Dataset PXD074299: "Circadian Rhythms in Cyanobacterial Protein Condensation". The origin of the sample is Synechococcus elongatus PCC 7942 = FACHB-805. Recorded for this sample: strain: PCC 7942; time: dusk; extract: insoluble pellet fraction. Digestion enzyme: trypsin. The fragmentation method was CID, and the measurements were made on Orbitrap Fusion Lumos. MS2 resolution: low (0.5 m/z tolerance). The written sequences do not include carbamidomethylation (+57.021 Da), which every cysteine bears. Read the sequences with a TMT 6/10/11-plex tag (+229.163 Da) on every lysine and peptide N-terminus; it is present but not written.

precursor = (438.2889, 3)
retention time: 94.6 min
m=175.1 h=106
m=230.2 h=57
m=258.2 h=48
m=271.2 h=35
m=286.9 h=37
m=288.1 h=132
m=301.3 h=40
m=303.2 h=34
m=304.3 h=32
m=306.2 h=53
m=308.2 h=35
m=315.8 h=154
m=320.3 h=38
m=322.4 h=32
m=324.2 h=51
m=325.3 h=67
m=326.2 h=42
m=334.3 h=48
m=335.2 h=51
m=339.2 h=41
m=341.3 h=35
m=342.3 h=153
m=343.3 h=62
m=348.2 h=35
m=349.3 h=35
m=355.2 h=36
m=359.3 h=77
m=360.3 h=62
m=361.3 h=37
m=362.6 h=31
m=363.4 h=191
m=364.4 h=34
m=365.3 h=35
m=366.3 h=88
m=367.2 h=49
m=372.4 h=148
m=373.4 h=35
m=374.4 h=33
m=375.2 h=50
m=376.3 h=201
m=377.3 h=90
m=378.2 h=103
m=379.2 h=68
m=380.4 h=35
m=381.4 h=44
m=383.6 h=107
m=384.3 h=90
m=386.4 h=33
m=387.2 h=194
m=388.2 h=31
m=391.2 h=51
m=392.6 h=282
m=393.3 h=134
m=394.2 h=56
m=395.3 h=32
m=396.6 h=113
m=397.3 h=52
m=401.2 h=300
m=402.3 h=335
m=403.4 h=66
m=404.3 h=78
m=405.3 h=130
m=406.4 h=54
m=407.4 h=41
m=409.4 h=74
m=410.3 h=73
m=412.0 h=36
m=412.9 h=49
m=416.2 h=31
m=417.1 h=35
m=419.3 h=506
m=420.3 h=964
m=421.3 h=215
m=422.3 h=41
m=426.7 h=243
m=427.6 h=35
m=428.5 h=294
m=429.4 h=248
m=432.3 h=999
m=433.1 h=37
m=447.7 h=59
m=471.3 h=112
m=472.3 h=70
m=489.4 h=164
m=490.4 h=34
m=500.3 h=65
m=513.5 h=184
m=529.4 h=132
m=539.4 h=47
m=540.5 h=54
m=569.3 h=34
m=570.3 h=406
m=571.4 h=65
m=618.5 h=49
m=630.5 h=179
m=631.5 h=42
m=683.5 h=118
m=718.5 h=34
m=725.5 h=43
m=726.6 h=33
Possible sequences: {"IGAVLTQILR": "confident"}
Bond coverage: 6 of 9
From protein: 2-hydroxyacid dehydrogenase-like (Synpcc7942_1347, Q31NJ2)
Organism: Synechococcus elongatus
Residues the ladder does not order: I1-A3, V4-L5
Peak labels: 432.3 -> prec-H2O³⁺; 570.3 -> b(4) or b(9)²⁺; 401.2 -> y(3); 392.6 -> b(6)²⁺; 513.5 -> b(8)²⁺; 630.5 -> y(5); 315.8 -> y(5)²⁺; 342.3 -> b(5)²⁺; 372.4 -> y(6)²⁺ or a(2); 529.4 -> y(4); 288.1 -> y(2); 683.5 -> b(5); 471.3 -> b(3); 175.1 -> y(1); 631.5 -> y(5) M+1